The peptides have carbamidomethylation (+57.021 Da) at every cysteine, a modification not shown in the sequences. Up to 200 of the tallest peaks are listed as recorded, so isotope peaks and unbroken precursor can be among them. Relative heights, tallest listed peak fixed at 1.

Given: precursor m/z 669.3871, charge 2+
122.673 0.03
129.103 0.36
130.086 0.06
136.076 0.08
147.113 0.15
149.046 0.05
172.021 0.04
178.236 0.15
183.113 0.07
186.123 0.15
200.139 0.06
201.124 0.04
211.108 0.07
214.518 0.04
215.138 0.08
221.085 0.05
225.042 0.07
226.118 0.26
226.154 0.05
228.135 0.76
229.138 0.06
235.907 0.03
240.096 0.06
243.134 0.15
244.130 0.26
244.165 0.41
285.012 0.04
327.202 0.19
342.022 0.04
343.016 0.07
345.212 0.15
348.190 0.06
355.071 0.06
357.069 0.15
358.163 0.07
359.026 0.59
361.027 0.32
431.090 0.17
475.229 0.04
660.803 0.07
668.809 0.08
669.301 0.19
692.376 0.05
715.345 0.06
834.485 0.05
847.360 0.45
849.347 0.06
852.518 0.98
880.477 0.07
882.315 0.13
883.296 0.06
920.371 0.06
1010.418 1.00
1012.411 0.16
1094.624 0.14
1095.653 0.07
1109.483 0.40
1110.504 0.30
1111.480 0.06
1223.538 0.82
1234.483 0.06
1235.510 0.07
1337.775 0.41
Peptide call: LEDKPSPIITPK (confident)
Modifications: none
Formula: C61H104N14O19
Bonds covered: 7 of 11
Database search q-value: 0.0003
Source protein: Nuclear pore complex protein Nup214 (LOC113491935, A0A7E5V9H4)
Residues: 821-832
Observed mass: 1336.760 Da
Annotation: 147.113: y1 | 244.165: y2 | 345.212: y3 | 852.518: y8 | 243.134: b2 | 358.163: b3 | 880.477: b8 | 129.103: y1-H2O | 130.086: y1-NH3 | 226.154: y2-H2O | 327.202: y3-H2O | 215.138: a2 | 1337.775: parent

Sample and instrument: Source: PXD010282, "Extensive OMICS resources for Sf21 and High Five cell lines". Species listed for the study: Spodoptera frugiperda and Trichoplusia ni. Proteolysis: trypsin. Processing: isotope clusters collapsed and converted to charge 1; other peaks left as measured.